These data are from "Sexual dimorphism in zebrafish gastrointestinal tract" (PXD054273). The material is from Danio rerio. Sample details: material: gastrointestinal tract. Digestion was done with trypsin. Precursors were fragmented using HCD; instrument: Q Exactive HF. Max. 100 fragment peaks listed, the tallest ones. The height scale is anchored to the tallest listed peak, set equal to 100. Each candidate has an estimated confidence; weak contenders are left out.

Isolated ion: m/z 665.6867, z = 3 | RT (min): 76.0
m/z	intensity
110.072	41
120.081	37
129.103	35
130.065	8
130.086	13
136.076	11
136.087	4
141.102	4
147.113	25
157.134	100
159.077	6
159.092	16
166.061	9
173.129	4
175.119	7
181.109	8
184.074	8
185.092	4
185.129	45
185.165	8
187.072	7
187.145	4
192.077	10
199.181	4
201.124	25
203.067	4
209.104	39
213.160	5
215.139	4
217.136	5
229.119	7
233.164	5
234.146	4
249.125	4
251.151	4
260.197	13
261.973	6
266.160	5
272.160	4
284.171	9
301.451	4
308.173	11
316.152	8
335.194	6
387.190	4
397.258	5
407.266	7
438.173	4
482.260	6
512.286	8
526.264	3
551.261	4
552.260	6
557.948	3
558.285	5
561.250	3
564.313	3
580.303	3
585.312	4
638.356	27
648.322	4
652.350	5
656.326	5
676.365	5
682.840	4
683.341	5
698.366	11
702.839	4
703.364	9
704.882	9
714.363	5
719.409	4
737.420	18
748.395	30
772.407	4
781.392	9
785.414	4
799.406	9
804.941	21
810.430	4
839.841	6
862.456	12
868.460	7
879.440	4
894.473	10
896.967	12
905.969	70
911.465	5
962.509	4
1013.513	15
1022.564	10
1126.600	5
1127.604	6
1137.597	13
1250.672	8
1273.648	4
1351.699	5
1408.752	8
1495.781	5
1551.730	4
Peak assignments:
147.113: y1
260.197: y2
407.266: y3
652.350: y5
781.392: y6
894.473: y7
1022.564: y8
1137.597: y9
1250.672: y10
676.365: y11++
1408.752: y12
704.882: y12++
1495.781: y13
748.395: y13++
804.941: y14++
862.456: y15++
905.969: y16++
962.509: y17++
185.129: b2
272.160: b3
387.190: b4
129.103: y1-H2O
130.086: y1-NH3
896.967: y16-H2O++
482.260: b5-H2O
157.134: a2
159.077: GT internal
173.129: LS-CO internal
187.145: TL-CO internal
201.124: LS internal
203.067: SD internal
215.139: TL internal
229.119: DL internal
316.152: LSD internal
120.081: imm. F
Proposed sequence: ALSDLSGTLDKLENMFLK
Certainty: very high
Calculated monoisotopic mass: 1994.0394 Da | Backbone bonds with an ion: 16 of 17 | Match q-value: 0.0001 | Source protein: glutathione transferase (gstt2, Q7SXG6) | Organism: Danio rerio